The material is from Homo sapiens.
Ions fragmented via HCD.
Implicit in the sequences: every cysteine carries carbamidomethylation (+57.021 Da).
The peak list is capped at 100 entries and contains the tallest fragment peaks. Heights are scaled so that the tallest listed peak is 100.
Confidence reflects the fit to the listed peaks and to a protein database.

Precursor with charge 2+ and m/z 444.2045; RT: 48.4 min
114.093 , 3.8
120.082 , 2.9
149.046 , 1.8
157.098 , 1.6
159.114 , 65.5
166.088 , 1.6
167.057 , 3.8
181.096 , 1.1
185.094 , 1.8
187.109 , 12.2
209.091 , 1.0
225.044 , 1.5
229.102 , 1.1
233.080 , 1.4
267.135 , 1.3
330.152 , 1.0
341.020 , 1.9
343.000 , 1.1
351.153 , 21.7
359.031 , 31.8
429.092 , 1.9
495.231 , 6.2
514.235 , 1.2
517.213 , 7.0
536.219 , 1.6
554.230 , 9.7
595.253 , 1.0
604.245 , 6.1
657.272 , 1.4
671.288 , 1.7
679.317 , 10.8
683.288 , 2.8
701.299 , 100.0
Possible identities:
#1 WFTADTF 90%
PTMs: none | Formula: C44H54N8O12 | Precursor error: +9.4 ppm | Explained intensity: 2% | Bond coverage: 2 of 6 | Taxon: Homo sapiens
Fragment matches: 166.088 y1 | 267.135 y2 | 120.082 F immonium